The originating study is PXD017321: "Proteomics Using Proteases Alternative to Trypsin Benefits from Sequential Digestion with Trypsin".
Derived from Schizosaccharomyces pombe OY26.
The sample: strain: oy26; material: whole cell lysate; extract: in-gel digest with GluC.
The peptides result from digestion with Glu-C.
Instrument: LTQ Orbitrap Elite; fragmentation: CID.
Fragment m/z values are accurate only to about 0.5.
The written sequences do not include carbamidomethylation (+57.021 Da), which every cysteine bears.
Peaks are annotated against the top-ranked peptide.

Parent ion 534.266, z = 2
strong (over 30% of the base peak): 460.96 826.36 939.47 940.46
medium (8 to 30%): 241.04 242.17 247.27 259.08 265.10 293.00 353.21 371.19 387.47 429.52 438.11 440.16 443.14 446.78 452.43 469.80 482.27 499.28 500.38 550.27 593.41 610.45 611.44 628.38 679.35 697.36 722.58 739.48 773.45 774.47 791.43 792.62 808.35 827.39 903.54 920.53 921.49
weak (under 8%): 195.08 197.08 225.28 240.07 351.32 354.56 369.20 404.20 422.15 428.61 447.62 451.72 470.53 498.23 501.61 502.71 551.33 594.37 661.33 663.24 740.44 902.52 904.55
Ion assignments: 440.16 y3, 697.36 y5, 826.36 y6, 939.47 y7, 242.17 b2, 371.19 b3, 499.28 b4, 628.38 b5, 791.43 b6, 920.53 b7, 460.96 b7^2+, 259.08 y2-18, 422.15 y3-18, 679.35 y5-18, 808.35 y6-18, 225.28 b2-17, 353.21 b3-18, 482.27 b4-17, 610.45 b5-18, 773.45 b6-18, 774.47 b6-17, 902.52 b7-18, 903.54 b7-17, 611.44 b5-18 isotope, 827.39 y6 isotope, 904.55 b7-17 isotope, 921.49 b7 isotope, 940.46 y7 isotope
Top hit: KLEKEYEE
Posterior probability: 0.99
Formula: C47H74N10O18; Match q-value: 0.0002; Protein match: Heat shock protein 90 homolog (swo1, P41887); Protein positions: 538-545; Organism: Schizosaccharomyces pombe; Observed mass: 1066.517 Da